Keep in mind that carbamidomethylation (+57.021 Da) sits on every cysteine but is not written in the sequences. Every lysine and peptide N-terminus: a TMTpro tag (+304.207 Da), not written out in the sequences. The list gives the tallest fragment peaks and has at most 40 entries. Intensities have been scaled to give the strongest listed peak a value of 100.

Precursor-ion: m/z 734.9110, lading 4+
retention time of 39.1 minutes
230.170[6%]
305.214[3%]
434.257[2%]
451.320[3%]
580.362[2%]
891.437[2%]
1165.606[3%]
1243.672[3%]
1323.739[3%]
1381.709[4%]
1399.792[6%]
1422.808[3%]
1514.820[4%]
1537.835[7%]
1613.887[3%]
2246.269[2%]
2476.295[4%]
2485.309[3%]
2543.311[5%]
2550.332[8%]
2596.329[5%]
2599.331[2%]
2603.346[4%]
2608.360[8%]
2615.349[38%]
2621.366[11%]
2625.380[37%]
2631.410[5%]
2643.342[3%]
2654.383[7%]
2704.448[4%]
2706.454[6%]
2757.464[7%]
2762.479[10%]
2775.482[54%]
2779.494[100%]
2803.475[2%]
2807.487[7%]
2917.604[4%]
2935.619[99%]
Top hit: EQEAEKVDEEEKEK
Est. probability: 90%
Modified residues: only the fixed ones
Calculated monoisotopic mass: 2935.6132 Da
Organism: Rattus norvegicus
Measured neutral mass: 2935.615 Da
Residues whose order the peaks leave open: Q2-E3, A4-E5, E9-K12
Annotated peaks:
1537.84  b8
1399.79  y6
1514.82  y7
1323.74  b6
451.32  y1
305.21  intact tag
1422.81  b7
1613.89  y8
891.44  b5
434.26  b1
2246.27  y11
580.36  y2

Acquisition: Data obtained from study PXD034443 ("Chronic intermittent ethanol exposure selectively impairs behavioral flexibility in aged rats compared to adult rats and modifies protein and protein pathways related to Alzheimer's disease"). The sample was prepared from Rattus norvegicus. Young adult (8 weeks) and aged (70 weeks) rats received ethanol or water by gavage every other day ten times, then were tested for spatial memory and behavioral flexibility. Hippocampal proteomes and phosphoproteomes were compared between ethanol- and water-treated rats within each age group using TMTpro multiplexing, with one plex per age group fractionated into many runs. Conditions of this sample: material: hippocampus; time: young adult (8 weeks old at start); tmt mix: ethanol gavage and water gavage rats; fraction: 14. The sample was digested using trypsin. The measurements were made on Q Exactive HF.